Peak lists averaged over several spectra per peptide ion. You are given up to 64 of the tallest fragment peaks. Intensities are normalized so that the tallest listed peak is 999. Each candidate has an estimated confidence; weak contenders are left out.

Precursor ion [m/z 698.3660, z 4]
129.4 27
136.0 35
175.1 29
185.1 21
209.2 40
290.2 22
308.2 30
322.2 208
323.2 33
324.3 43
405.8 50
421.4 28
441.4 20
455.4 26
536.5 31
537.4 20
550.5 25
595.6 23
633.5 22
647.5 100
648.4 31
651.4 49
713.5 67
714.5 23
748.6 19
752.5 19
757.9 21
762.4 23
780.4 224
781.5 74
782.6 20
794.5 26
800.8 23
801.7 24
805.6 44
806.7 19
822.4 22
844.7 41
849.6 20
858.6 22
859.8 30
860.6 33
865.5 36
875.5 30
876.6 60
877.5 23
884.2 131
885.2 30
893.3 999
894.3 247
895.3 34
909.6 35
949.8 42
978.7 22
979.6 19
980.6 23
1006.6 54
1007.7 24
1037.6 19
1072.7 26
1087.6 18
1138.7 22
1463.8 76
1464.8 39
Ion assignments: y1 +R at 175.1 | y2 +F at 322.2 | y4 +LD at 550.5 | y5 +P at 647.5 | y5^2 at 324.3 | y6 +T at 748.6 | y7 +G at 805.6 | y8 +A at 876.6 | y16^2 at 844.7 | y17^2 +P at 893.3 | b2 +HA at 209.2 | b3 +V at 308.2 | b4 +L at 421.4 | b5 +D at 536.5 | b6 +D at 651.4 | b7 +E at 780.4 | b9 +LL at 1006.6 | y17-H2O^2 at 884.2 | b3-H2O at 290.2 | b7-H2O at 762.4 | b8-H2O at 875.5 | a8 at 865.5 | y5+i at 648.4 | b7+i at 781.5 | y7+i at 806.7 | y8+i at 877.5 | b9+i at 1007.7
Possible peptides:
  HAVLDDELLPSSGRVEPVAGTPLDFR (prob. 99%)
Modifications: none
Chemical formula: C123H196N34O40
Theoretical neutral mass: 2789.4348 Da
Stretches of unproven order: H1-A2, S11-V18, L23-D24

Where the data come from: This one is from Zea mays. Acquired with HCD fragmentation. Fragment m/z values are accurate only to about 0.5.